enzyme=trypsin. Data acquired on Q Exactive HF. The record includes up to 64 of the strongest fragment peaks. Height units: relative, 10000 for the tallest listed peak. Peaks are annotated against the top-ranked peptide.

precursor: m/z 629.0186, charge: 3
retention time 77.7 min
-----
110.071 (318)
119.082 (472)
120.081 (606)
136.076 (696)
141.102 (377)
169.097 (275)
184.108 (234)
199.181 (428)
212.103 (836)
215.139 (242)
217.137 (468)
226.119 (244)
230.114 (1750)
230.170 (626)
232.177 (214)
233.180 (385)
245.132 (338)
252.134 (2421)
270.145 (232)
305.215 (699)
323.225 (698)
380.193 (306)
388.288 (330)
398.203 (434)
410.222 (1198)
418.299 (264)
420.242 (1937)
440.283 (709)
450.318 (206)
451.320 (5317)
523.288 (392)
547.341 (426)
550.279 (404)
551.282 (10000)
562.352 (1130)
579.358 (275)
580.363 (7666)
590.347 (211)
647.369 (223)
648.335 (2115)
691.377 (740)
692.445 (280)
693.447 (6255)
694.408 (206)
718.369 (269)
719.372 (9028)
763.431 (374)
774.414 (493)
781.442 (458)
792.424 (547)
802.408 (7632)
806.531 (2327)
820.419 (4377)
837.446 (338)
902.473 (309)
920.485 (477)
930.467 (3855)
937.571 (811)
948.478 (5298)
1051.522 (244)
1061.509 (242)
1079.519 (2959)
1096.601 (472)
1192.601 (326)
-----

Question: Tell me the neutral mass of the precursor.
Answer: 1884.034 Da, obtained as 3 × (m/z − 1.00728).

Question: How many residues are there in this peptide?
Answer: Its length is 11 residues.

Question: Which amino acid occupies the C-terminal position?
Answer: Lysine [K].

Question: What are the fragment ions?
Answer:
| m/z | ion |
|---|---|
| 141.102 | PA-CO internal |
| 169.097 | PA internal |
| 212.103 | TQ-H2O internal |
| 217.137 | ML-CO internal |
| 230.114 | TQ internal |
| 245.132 | ML internal |
| 252.134 | PAT-H2O internal |
| 270.145 | PAT internal |
| 305.215 | cleaved tag |
| 398.203 | PATQ internal |
| 420.242 | b1 |
| 451.320 | y1 |
| 523.288 | a2 |
| 551.282 | b2 |
| 562.352 | y2-H2O |
| 580.363 | y2 |
| 648.335 | b3 |
| 691.377 | a4 |
| 693.447 | y3 |
| 719.372 | b4 |
| 792.424 | a5 |
| 802.408 | b5-H2O |
| 806.531 | y4 |
| 820.419 | b5 |
| 920.485 | a6 |
| 930.467 | b6-H2O |
| 937.571 | y5 |
| 948.478 | b6 |
| 1051.522 | a7 |
| 1061.509 | b7-H2O |
| 1079.519 | b7 |
| 1192.601 | b8 |

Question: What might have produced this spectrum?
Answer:
- (+304.21)-DMPATQMLLEK(+304.21)	almost certain, 99%

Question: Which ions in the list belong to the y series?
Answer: y1, y2, y3, y4 and y5.

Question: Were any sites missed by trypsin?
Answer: There are none.

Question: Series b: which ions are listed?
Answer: b1, b2, b3, b4, b5, b6, b7 and b8.

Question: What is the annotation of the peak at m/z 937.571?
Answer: m/z 937.571 is due to y5, that is, the last 5 residues (MLLEK), charge 1+.